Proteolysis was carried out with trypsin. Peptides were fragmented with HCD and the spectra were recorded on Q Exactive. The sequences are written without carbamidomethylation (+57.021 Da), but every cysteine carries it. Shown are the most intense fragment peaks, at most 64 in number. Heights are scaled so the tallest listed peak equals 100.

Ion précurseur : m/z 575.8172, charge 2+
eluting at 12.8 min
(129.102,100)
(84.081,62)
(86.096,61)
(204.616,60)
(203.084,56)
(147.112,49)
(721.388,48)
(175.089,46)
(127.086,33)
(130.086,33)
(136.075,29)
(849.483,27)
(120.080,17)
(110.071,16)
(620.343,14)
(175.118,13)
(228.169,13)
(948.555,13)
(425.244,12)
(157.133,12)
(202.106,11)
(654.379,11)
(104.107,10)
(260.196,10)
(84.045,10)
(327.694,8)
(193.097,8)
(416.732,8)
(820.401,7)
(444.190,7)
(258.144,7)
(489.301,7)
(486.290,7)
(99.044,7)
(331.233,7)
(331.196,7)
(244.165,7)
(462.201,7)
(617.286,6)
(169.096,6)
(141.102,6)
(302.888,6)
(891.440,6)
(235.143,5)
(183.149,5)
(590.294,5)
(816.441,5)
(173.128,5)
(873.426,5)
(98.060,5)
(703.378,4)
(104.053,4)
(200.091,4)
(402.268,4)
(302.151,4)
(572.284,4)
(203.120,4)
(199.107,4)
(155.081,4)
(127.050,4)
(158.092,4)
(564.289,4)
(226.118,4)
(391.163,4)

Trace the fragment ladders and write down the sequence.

The precursor appears at m/z 575.8172 with charge 2+; its neutral mass is 1149.620 Da.

Take water plus a proton (19.018) as the start and read the y series from the C-terminus:
y1 147.112: +128.094 = K
y2 260.196: +113.084 = L/I
y3 331.233: +71.037 = A
y4 402.268: +71.035 = A
y5 489.301: +87.033 = S
y6 620.343: +131.042 = M
y7 721.388: +101.045 = T
y8 849.483: +128.095 = K
y9 948.555: +99.072 = V
From the final y ion to the full peptide (MH+): 202.07 = tentatively A + M, or D + S, order unknown

For the b series, read from the N-terminus and start from a proton (1.007):
b2 203.084: +202.077 = tentatively A + M, or D + S, or T + T, order unknown
b3 302.151: +99.067 = V
b ion 820.401: +518.250 = unidentified residues
b ion 891.440: +71.039 = A
Delta (MH+ - H2O - last b): 241.18 = tentatively K + L/I, order unknown

The steps fix [gap 202.077]VKTMSAALK, where a mass stands for residues that they leave open. Mass does not tell L from I, so L stands for either.

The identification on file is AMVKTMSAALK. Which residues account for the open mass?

202.077: AM, 202.078 by calculation
Calculated mass 1149.625 Da; observed 1149.620 Da.

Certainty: 0.99
What each peak is: [(129.102, "y1-H2O"), (84.081, "K-NH3 immonium"), (86.096, "L/I immonium"), (203.084, "b2"), (147.112, "y1"), (721.388, "y7"), (175.089, "a2"), (130.086, "y1-NH3"), (849.483, "y8"), (620.343, "y6"), (228.169, "internal VK"), (948.555, "y9"), (425.244, "y8++"), (260.196, "y2"), (416.732, "y8-NH3++"), (820.401, "b8"), (489.301, "y5"), (331.233, "y3"), (891.440, "b9"), (873.426, "b9-H2O"), (703.378, "y7-H2O"), (104.053, "M immonium"), (402.268, "y4"), (302.151, "b3"), (391.163, "internal TMSA")]